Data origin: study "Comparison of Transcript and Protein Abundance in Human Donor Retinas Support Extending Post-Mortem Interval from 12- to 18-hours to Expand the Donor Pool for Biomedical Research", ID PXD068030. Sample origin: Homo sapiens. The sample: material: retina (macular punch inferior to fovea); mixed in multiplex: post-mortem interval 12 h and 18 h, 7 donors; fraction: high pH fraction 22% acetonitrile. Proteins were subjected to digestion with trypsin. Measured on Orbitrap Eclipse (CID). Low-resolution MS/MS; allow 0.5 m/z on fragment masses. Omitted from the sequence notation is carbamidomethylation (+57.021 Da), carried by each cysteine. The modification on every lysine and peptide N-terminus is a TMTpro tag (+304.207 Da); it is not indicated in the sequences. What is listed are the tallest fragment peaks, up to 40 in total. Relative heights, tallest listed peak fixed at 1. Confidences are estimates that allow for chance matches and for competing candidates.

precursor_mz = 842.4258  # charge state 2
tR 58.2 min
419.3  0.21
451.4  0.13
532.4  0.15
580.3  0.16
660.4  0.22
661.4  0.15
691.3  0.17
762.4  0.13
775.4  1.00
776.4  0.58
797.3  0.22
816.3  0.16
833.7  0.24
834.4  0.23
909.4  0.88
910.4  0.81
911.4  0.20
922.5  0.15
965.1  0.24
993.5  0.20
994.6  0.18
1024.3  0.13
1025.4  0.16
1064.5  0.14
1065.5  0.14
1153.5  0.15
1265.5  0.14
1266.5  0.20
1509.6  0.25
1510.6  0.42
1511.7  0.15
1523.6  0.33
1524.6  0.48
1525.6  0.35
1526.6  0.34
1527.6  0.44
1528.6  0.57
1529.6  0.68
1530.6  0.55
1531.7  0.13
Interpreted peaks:
419.3 → b1
532.4 → b2
660.4 → b3
691.3 → y6
762.4 → y7
775.4 → b4
776.4 → b4 isotope
833.7 → precursor-H2O++
909.4 → y8
922.5 → b5
993.5 → b6
1024.3 → y9
1064.5 → b7
1265.5 → y11
1509.6 → b11
Ranked matches:
1. NLQDFAACGIDR [high]
Elemental formula: C65[13C]7H115N19[15N]2O23S | Calculated monoisotopic mass: 1682.8371 Da | Mass error: -0.0 ppm | Matched intensity: 38% | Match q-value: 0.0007 | Source protein: Prominin-1 (PROM1, O43490) | Protein's organism: Homo sapiens | Order not fixed by the main ion series: C8-D11